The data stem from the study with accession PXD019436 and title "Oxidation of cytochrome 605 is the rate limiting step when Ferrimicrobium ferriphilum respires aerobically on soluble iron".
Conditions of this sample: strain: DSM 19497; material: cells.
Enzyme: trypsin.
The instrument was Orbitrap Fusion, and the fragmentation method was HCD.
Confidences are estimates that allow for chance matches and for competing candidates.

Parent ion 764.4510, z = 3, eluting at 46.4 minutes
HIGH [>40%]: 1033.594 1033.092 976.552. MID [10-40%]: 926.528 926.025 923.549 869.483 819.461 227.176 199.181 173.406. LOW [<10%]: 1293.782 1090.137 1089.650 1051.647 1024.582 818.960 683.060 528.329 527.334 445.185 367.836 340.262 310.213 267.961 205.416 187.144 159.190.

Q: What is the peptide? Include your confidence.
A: IILTLTDLDLEKPLWPALAR - 0.99

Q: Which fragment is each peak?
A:
199.181  a2
227.176  b2
340.262  b3
527.334  y5
818.960  y14 2+
819.461  y14 2+ isotope
869.483  y15 2+
923.549  y8
926.025  y16 2+
926.528  y16 2+ isotope
976.552  y17 2+
1024.582  y18-NH3 2+
1033.092  y18 2+
1033.594  y18 2+ isotope
1051.647  y9
1293.782  y11

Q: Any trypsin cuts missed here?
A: Zero missed sites.

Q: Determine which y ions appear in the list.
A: y5, y8, y9, y11, y14, y15, y16, y17 and y18.

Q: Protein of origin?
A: Transposase DDE domain protein (FEAC_14870, A0A0D8FTW3), residues 35 to 54 (not unique: other genes encoding it, 1).

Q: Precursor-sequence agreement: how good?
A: The error is +0.5 ppm relative to the theoretical m/z of 764.4506.